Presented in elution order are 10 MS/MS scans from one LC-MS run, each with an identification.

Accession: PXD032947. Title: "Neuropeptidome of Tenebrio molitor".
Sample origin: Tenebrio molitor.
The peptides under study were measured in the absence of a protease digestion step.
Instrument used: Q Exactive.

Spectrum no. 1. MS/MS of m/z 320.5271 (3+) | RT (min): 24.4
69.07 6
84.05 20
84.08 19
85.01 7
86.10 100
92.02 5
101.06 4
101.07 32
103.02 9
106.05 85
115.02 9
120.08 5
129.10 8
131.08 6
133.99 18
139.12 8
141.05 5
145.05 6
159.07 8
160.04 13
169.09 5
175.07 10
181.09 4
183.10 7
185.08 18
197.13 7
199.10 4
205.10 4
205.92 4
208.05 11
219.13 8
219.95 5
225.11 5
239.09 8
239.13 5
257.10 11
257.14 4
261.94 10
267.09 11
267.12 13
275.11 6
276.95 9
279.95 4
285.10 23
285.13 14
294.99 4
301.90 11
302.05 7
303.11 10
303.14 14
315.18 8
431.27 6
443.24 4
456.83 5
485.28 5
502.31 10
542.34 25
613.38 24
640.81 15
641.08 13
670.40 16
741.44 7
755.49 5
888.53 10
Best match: ASRLGKQIS - 99%
Calculated mass: 958.5560 Da
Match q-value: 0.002
Observed mass: 958.559 Da
Ions assigned: immonium L/I 86.10; y1 106.05; immonium Q 101.07; b6 613.38; immonium Q-NH3 84.05; immonium K-NH3 84.08; y8 888.53; y2 219.13; b3 315.18; b7 741.44; a2 131.08; b5 485.28

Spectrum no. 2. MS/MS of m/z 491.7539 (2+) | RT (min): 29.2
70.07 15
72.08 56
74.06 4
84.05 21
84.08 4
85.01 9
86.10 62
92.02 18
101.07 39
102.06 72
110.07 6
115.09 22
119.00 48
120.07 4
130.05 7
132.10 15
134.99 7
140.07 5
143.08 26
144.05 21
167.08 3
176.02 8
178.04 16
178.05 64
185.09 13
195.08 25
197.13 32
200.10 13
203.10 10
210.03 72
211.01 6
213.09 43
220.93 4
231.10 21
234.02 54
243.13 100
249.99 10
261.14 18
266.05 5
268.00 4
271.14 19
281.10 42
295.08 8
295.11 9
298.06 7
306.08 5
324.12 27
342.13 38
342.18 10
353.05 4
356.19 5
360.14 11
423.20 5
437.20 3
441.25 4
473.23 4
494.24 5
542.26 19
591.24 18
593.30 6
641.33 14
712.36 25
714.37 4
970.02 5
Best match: AAQAVADHVT - 99%
Calculated mass: 981.4880 Da
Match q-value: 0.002
From protein: Malic enzyme (GEV33_010636, A0A8J6HDE1)
Organism: Tenebrio molitor
Observed mass: 981.493 Da
Ions assigned: y1-H2O 102.06; immonium V 72.08; immonium Q 101.07; b2 143.08; y7 712.36; a2 115.09; immonium Q-NH3 84.05; y5 542.26; b3 271.14; y6 641.33; b4 342.18; immonium H 110.07; y3 356.19; internal-VADH 423.20; y1 120.07; immonium T 74.06; b5 441.25

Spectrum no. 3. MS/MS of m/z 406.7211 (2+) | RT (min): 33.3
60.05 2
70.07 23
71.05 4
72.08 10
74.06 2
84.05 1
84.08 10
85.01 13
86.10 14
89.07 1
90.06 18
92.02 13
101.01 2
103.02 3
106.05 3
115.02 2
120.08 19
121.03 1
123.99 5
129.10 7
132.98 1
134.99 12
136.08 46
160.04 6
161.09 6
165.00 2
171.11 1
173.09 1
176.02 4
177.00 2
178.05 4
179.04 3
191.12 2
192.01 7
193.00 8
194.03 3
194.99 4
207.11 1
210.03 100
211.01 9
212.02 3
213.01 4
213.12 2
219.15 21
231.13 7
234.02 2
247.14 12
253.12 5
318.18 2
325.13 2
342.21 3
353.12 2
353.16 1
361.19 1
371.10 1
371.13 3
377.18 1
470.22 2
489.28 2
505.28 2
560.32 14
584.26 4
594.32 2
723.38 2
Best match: FAKAAAYA - 95%
Calculated mass: 811.4228 Da
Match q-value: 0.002
From protein: Dihydrolipoyllysine-residue succinyltransferase component of 2-oxoglutarate dehydrogenase complex, mitochondrial (GEV33_007218, A0A8J6LBA9)
Organism: Tenebrio molitor
Observed mass: 811.428 Da
Ions assigned: immonium Y 136.08; immonium F 120.08; y1 90.06; b6 560.32; immonium K-NH3 84.08; y2 253.12; internal-AKAA 342.21; b5 489.28; b7 723.38; a2 191.12; y6 594.32; y4-H2O 377.18

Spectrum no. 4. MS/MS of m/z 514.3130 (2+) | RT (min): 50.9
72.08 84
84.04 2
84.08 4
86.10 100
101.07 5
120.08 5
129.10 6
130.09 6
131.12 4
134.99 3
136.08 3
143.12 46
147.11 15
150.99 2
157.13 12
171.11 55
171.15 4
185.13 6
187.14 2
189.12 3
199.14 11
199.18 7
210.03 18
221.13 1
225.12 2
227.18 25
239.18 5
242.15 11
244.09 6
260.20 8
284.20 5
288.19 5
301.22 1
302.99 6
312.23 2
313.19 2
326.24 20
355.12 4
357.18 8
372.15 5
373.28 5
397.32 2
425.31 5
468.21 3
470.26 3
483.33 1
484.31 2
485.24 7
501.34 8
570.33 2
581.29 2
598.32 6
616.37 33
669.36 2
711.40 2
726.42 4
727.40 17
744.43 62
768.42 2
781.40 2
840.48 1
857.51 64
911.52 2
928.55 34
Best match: VAIQDQLLK - 99%
Calculated mass: 1026.6073 Da
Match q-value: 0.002
From protein: Voltage-dependent anion-selective channel (GEV33_012899, A0A8J6H801)
Organism: Tenebrio molitor
Observed mass: 1026.611 Da
Ions assigned: immonium L/I 86.10; immonium V 72.08; y7 857.51; y6 744.43; b2 171.11; a2 143.12; y8 928.55; y5 616.37; internal-LL 227.18; y6-NH3 727.40; y1 147.11; internal-AI-CO 157.13; internal-IQ 242.15; y2 260.20; y4 501.34; internal-IQD 357.18; internal-LL-CO 199.18; internal-IQDQ 485.24; y1-H2O 129.10; internal-QD 244.09; y1-NH3 130.09; internal-AI 185.13; b3 284.20; immonium Q 101.07; y3 373.28; internal-QDQ 372.15; y6-H2O 726.42; immonium K-NH3 84.08; internal-DQLL 470.26; immonium Q-NH3 84.04; y4-NH3 484.31; y8-NH3 911.52; b7 768.42; internal-AIQ 313.19; y7-NH3 840.48; y4-H2O 483.33

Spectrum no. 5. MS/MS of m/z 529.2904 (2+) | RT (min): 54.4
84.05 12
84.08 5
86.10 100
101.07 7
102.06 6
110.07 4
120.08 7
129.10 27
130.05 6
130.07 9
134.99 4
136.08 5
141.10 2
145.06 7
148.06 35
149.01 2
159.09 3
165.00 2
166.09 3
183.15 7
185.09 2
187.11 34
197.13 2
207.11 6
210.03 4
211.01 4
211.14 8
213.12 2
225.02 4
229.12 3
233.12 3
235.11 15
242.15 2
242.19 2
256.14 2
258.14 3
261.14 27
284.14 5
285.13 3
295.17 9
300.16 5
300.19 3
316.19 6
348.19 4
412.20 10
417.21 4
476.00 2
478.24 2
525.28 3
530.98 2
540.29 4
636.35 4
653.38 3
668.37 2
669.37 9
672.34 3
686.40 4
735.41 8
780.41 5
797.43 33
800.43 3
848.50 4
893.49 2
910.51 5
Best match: SGLKPWQLE - 99%
Calculated mass: 1056.5604 Da
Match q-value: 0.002
Observed mass: 1056.566 Da
Ions assigned: immonium L/I 86.10; y1 148.06; b7 797.43; y2 261.14; immonium E-H2O 84.05; internal-PWQ 412.20; b6 669.37; immonium Q 101.07; b2 145.06; y1-H2O 130.05; immonium E 102.06; internal-PW 284.14; b8 910.51; b7-NH3 780.41; immonium K-NH3 84.08; internal-KPWQ 540.29; y6 800.43; b3 258.14; y5 672.34; immonium W 159.09; internal-PWQL 525.28; b5++ 242.15; internal-PW-CO 256.14; b8-NH3 893.49; internal-LK 242.19

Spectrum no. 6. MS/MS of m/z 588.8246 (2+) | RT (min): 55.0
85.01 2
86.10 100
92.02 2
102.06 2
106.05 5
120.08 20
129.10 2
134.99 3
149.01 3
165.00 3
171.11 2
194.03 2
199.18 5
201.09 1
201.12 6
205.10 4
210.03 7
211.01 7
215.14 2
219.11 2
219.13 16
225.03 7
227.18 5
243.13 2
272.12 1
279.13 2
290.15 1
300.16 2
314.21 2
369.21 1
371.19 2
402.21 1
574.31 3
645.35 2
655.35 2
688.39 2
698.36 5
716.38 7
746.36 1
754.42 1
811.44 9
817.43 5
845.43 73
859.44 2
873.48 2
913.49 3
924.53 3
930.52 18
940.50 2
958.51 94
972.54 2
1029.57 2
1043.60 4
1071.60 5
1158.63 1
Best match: FGVNRAAELLS - 99%
Calculated mass: 1175.6299 Da
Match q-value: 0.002
Observed mass: 1175.635 Da
Ions assigned: immonium L/I 86.10; b9 958.51; b8 845.43; immonium F 120.08; a9 930.52; y2 219.13; b7 716.38; y2-H2O 201.12; a8 817.43; internal-LL 227.18; internal-LL-CO 199.18; y1 106.05; b10 1071.60; b2 205.10; a10 1043.60; b5 574.31; y8 873.48; a7 688.39; immonium E 102.06; internal-EL 243.13; internal-EL-CO 215.14; b6 645.35; y3-H2O 314.21; y9 972.54; y10 1029.57; b9-H2O 940.50; internal-AAE 272.12; internal-AE 201.09

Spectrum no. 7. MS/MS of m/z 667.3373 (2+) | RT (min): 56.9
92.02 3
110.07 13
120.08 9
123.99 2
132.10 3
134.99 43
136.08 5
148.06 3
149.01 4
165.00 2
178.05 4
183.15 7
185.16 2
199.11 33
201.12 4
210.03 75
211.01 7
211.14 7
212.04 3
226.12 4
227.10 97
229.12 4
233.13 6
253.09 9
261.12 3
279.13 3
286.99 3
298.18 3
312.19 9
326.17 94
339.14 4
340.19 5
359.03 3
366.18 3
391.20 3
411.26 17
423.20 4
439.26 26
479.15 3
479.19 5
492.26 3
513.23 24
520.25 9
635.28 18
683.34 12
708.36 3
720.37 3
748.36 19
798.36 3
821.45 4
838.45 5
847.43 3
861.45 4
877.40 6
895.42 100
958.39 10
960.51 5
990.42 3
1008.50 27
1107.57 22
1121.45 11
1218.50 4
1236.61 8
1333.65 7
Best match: PEVLPDGIHDLE - 99%
Calculated mass: 1332.6561 Da
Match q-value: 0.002
From protein: Fructose-bisphosphate aldolase (GEV33_013695, A0A8J6LDK0)
Organism: Tenebrio molitor
Observed mass: 1332.660 Da
Ions assigned: y8 895.42; b2 227.10; b3 326.17; a2 199.11; y9 1008.50; b4 439.26; y4 513.23; y10 1107.57; internal-PDGIHD 635.28; a4 411.26; immonium H 110.07; y6 683.34; internal-HD 253.09; internal-PDGIH 520.25; y11 1236.61; internal-LP 211.14; internal-LP-CO 183.15; y8-H2O 877.40; internal-EV 229.12; internal-EV-CO 201.12; b8 821.45; internal-DGIH 423.20; b7 708.36; a3 298.18; internal-IHD 366.18; y7 798.36; y1 148.06

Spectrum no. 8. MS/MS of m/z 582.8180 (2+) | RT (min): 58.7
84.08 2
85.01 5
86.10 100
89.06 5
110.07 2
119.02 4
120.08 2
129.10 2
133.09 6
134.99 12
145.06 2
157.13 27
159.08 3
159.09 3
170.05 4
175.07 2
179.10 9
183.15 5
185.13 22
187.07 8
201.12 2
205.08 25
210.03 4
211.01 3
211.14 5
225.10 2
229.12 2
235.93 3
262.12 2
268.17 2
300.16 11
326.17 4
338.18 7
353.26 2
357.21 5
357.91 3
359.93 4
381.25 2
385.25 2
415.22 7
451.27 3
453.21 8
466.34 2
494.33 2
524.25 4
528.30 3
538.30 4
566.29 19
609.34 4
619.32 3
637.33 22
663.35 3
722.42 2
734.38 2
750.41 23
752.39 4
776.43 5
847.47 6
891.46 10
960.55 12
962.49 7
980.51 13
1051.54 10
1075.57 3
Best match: IADISHLPIDA - 99%
Calculated mass: 1163.6186 Da
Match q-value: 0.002
From protein: ABC transporter domain-containing protein (GEV33_010801, A0A8J6H522)
Organism: Tenebrio molitor
Observed mass: 1163.621 Da
Ions assigned: immonium L/I 86.10; a2 157.13; y2 205.08; b7 750.41; b6 637.33; b2 185.13; y9 980.51; b9 960.55; b3 300.16; y10 1051.54; internal-DISH 453.21; y2-H2O 187.07; y4 415.22; y9-H2O 962.49; internal-ISH 338.18; b8 847.47; internal-LP 211.14; internal-LP-CO 183.15; a6 609.34; b10++ 538.30; y7 752.39; internal-PID 326.17; b6-H2O 619.32; internal-ISHL 451.27; y5 528.30; b10 1075.57; immonium H 110.07; internal-SH 225.10; a7 722.42; internal-IS 201.12; y7-H2O 734.38; internal-DI 229.12

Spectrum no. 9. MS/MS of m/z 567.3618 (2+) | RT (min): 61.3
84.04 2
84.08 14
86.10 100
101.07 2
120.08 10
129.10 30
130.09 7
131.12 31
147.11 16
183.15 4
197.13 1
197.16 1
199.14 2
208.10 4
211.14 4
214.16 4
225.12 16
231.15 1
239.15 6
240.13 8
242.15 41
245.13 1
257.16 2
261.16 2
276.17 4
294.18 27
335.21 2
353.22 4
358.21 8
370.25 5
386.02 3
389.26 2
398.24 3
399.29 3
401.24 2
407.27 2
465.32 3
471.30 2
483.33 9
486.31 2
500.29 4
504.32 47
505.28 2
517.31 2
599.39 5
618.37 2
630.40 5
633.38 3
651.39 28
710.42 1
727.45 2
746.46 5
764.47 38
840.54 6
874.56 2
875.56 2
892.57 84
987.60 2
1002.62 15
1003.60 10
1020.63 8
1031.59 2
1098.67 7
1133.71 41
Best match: IQKLFPIFK - 99%
Calculated mass: 1132.7009 Da
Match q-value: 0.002
Observed mass: 1132.709 Da
Ions assigned: immonium L/I 86.10; y7 892.57; y4 504.32; b2 242.15; precursor 1133.71; y6 764.47; y1-H2O 129.10; y5 651.39; y2 294.18; b2-NH3 225.12; y1 147.11; immonium K-NH3 84.08; y8-NH3 1003.60; immonium F 120.08; b4 483.33; y8 1020.63; internal-LFP 358.21; y1-NH3 130.09; b7 840.54; b3 370.25; b5 630.40; internal-PI 211.14; y2-H2O 276.17; a2 214.16; b3-NH3 353.22; internal-PI-CO 183.15; b4-H2O 465.32; internal-LFPI 471.30; y4-H2O 486.31; internal-QK 257.16; b6 727.45; y3-H2O 389.26; b8 987.60; immonium Q 101.07; internal-LF 261.16; y3 407.27; internal-FPIF 505.28; internal-QKLF 517.31; immonium Q-NH3 84.04; b6-NH3 710.42; internal-FP 245.13

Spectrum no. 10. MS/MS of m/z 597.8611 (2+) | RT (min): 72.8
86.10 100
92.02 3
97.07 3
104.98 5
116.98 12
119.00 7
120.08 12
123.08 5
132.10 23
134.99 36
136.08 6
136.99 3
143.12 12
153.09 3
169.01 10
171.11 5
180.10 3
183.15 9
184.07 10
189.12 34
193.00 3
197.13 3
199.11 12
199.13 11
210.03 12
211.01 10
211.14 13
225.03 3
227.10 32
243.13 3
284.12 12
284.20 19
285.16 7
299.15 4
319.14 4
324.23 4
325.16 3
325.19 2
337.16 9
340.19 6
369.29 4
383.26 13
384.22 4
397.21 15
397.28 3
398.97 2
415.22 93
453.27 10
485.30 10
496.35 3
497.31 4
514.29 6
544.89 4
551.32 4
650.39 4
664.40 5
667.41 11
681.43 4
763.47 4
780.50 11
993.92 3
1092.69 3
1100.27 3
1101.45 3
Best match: IGIIVANVPEGL - 99%
Calculated mass: 1193.7020 Da
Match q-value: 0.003
Observed mass: 1193.708 Da
Ions assigned: immonium L/I 86.10; y4 415.22; y2 189.12; internal-PE 227.10; y1 132.10; b3 284.20; y4-H2O 397.21; internal-GIIV 383.26; internal-PEG 284.12; a2 143.12; internal-PE-CO 199.11; b8 780.50; internal-VAN 285.16; y5 514.29; b2 171.11; b7-NH3 664.40; b7 681.43; b8-NH3 763.47; internal-VANV 384.22; a4 369.29; b4 397.28; b5 496.35; internal-VP 197.13